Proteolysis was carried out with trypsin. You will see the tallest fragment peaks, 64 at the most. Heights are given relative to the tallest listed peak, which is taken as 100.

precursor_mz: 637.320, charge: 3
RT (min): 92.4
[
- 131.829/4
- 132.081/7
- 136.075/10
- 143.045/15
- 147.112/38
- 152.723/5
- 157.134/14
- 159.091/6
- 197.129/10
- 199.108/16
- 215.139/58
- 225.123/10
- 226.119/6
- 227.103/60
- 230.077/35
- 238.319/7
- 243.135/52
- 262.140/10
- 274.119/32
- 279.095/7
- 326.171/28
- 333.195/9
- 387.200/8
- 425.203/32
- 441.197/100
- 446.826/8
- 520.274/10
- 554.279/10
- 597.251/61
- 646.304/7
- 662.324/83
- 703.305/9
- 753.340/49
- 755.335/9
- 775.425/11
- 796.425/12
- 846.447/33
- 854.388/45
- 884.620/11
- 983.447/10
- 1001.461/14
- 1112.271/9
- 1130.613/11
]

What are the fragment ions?
441.197: internal PEVD, 597.251: y5, 227.103: internal PE, 215.139: a2, 243.135: b2, 753.340: y7, 854.388: y8, 147.112: y1, 425.203: y3, 326.171: internal PEV, 199.108: internal PE-CO, 1001.461: y9, 262.140: y2, 554.279: internal PEVDI, 983.447: y9-H2O, 136.075: immonium Y, 225.123: b2-H2O, 279.095: internal DY

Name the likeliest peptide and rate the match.
* ELIPEVDIFTGVGDYDK (prob. 99%)

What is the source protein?
Ribosomal protein uS12 methylthiotransferase RimO (rimO, O25434, Helicobacter pylori), residues 93 to 109.